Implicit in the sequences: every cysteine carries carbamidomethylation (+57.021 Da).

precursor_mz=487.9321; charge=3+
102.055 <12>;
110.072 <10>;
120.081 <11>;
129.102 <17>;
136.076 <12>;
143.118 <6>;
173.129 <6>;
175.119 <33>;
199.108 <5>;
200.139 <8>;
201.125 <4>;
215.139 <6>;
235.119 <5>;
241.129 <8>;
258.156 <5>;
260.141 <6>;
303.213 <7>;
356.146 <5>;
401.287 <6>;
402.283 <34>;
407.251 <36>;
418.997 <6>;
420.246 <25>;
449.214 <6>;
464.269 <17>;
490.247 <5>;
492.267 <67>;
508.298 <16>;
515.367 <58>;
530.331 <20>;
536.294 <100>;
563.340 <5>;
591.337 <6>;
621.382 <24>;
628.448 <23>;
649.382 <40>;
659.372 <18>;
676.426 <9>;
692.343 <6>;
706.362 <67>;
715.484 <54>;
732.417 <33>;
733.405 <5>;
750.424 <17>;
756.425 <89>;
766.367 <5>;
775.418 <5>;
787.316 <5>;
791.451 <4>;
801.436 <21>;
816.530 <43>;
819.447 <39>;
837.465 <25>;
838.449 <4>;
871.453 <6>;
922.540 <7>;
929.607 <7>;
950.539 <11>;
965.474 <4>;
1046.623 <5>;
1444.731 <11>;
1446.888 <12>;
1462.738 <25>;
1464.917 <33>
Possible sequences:
* TRPHVDPEEIIR - very strong
Modifications: none; Monoisotopic mass: 1460.7736 Da; Mass error: +0.6 ppm; Share of listed intensity explained: 31%; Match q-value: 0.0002; Protein: Glycerol-1-phosphatase (RHR2, Q5A7M9); Location: 40-51; Protein's organism: Candida albicans; Measured neutral mass: 1460.774 Da
Ion assignments:
175.12	y1
401.29	y3
530.33	y4
659.37	y5
756.43	y6
871.45	y7
258.16	b2
492.27	b4
591.34	b5
706.36	b6
241.13	b2-NH3
464.27	a4
563.34	a5
356.15	int. PEE
449.21	int. PHVD
102.06	imm(E)
110.07	imm(H)

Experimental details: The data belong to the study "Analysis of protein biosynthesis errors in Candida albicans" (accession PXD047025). Species sampled: Candida albicans. Experimental condition: strain: T0; genotype: wild type; material: cells; medium: YPD; time: exponential phase (OD 1.0-1.5). The digest was prepared with trypsin. Instrument: Q Exactive.